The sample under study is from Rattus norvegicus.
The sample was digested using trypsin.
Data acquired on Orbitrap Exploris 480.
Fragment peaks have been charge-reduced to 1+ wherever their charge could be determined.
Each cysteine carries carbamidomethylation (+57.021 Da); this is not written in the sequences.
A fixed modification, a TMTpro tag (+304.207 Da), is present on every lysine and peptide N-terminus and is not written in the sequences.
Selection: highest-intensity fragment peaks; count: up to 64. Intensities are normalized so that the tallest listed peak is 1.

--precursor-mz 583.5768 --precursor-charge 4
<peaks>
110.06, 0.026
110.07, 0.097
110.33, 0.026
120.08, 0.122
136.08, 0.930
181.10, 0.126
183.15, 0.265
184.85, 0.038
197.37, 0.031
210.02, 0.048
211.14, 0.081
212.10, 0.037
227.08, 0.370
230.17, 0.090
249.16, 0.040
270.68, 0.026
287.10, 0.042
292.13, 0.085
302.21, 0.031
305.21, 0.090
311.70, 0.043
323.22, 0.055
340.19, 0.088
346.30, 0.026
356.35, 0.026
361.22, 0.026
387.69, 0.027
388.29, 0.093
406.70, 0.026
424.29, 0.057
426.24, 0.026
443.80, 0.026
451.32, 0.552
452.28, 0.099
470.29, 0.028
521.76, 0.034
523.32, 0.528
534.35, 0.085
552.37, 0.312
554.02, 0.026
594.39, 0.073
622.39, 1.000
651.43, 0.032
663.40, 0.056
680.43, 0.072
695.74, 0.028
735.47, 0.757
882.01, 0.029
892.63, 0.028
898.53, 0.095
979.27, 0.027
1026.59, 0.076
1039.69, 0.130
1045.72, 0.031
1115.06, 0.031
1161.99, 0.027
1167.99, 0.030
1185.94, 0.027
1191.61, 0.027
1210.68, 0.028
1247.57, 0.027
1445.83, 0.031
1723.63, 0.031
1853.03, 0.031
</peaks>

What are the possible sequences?
FAVLYQPLEGNDQTK (99%)

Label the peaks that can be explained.
120.08: imm. F
136.08: imm. Y
183.15: int. PL-CO
211.14: int. PL
287.10: int. GND
292.13: int. YQ
305.21: cleaved tag
340.19: int. PLE
424.29: a(1)
451.32: y(1)
452.28: b(1)
523.32: b(2)
552.37: y(2)
594.39: a(3)
622.39: b(3)
663.40: y(3)-NH3
680.43: y(3)
735.47: b(4)
898.53: b(5)
1026.59: b(6)
1191.61: y(8)-NH3